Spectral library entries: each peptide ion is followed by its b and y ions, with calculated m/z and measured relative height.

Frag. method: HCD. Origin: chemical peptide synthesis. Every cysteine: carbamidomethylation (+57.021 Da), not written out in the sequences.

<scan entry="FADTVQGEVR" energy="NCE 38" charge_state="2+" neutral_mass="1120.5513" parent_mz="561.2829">
<mz>175.119 219.113 274.187 334.140 403.230 435.187 460.251 588.310 687.378 788.426 903.453 974.490</mz>
<intensity>27 47 46 23 4 8 44 85 48 59 100 35</intensity>
<label>"y1" "b2" "y2" "b3" "y3" "b4" "y4" "y5" "y6" "y7" "y8" "y9"</label>
</scan>

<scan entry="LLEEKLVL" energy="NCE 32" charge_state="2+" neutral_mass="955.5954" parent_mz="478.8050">
<mz>132.102 227.175 231.170 356.218 472.349 485.261 601.392 613.356 726.440 730.435 825.508 843.519</mz>
<intensity>83 98 15 11 38 13 38 85 66 100 30 30</intensity>
<label>"y1" "b2" "y2" "b3" "y4" "b4" "y5" "b5" "b6" "y6" "b7" "y7"</label>
</scan>

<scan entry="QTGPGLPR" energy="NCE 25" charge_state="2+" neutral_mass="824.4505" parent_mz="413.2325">
<mz>175.119 230.114 270.169 272.172 287.135 298.679 349.203 385.256 442.277 539.330 596.352 697.399</mz>
<intensity>6 16 72 100 2 34 3 11 34 34 86 14</intensity>
<label>"y1" "b2" "y5++" "y2" "b3" "y6++" "y7++" "y3" "y4" "y5" "y6" "y7"</label>
</scan>

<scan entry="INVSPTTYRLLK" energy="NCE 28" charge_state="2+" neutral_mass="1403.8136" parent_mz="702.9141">
<mz>147.113 228.134 260.197 327.203 414.235 496.300 529.382 539.816 573.319 589.351 646.372 692.445 793.493 894.541 991.594 1078.625 1177.694 1258.715</mz>
<intensity>10 71 2 29 22 16 2 26 2 17 21 3 2 6 100 64 21 5</intensity>
<label>"y1" "b2" "y2" "b3" "b4" "y8++" "y4" "y9++" "b10++" "y10++" "y11++" "y5" "y6" "y7" "y8" "y9" "y10" "b11"</label>
</scan>

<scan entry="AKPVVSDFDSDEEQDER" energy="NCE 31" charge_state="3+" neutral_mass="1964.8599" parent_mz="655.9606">
<mz>175.119 200.139 274.127 297.192 304.162 338.648 349.198 396.261 419.188 480.245 495.329 504.199 547.247 581.275 582.361 635.247 645.796 676.290 697.388 785.811 805.332 844.456 883.871 920.359 959.483 1007.391 1046.515 1122.418 1161.542 1269.487 1290.585 1384.514 1419.627 1471.546 1570.614</mz>
<intensity>32 50 4 5 100 2 2 10 52 12 19 2 71 3 6 1 1 92 35 1 67 10 3 42 23 40 6 22 13 4 5 1 2 5 3</intensity>
<label>"y1" "b2" "y4++" "b3" "y2" "y5++" "b7++" "b4" "y3" "b9++" "b5" "y8++" "y4" "b11++" "b6" "y10++" "b12++" "y5" "b7" "y13++" "y6" "b8" "y15++" "y7" "b9" "y8" "b10" "y9" "b11" "y10" "b12" "y11" "b13" "y12" "y13"</label>
</scan>

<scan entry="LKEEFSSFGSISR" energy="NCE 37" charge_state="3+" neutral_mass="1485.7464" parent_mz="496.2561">
<mz>175.119 242.186 262.151 371.229 375.235 462.267 500.271 519.289 647.340 666.357 734.372 753.389 821.404 840.421</mz>
<intensity>16 4 18 3 15 23 2 100 3 21 2 9 4 3</intensity>
<label>"y1" "b2" "y2" "b3" "y3" "y4" "b4" "y5" "b5" "y6" "b6" "y7" "b7" "y8"</label>
</scan>

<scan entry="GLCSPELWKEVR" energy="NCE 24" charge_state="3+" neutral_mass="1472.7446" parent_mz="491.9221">
<mz>171.113 175.119 274.187 331.143 403.230 480.269 528.795 531.325 572.311 652.327 717.404 830.488 1056.584</mz>
<intensity>10 1 5 5 2 1 30 3 42 100 4 2 6</intensity>
<label>"b2" "y1" "y2" "b3" "y3" "y7++" "y8++" "y4" "y9++" "y10++" "y5" "y6" "y8"</label>
</scan>